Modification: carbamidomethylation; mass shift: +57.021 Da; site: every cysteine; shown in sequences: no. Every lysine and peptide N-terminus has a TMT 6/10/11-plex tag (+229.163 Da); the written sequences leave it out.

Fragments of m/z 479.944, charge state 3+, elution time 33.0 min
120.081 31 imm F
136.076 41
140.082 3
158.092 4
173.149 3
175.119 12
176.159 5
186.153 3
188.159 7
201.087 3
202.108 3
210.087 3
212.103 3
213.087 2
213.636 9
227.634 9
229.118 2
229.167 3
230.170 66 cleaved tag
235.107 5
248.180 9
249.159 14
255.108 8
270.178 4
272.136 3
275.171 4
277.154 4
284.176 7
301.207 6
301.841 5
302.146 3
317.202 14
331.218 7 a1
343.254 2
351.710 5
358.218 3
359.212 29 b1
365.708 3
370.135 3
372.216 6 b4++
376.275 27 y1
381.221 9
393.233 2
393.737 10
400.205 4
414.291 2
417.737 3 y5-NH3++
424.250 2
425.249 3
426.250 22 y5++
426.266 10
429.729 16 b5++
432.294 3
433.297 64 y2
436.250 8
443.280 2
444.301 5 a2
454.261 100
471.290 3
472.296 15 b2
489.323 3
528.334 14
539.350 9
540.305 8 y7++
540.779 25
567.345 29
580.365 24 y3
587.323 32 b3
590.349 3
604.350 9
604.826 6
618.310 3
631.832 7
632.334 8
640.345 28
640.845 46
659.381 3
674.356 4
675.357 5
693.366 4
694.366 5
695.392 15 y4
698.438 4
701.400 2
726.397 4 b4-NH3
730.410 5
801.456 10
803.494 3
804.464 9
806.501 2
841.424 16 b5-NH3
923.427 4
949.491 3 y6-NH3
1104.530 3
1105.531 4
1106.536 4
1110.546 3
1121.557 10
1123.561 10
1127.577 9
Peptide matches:
  EIDRDFGK: 0.99
PTMs: only the fixed ones | Elemental formula: C58[13C]8H106N14[15N]2O19 | Calculated monoisotopic mass: 1436.8029 Da | Bonds covered: 7 of 7 | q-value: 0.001 | From protein: Ribosomal protein L3 (RPL3, A0A0H4PMN8) | Location: 138-145 | Stretches of unproven order: none

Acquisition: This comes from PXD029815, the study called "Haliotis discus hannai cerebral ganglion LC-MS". The biological material was derived from Haliotis discus hannai. The sample: run type: fraction series; material: cerebral ganglion; time of day: 00:00 (group D) and 12:00 (group L) mixed in TMT set. Cleavage enzyme: trypsin. Data were collected with HCD fragmentation on LTQ FT.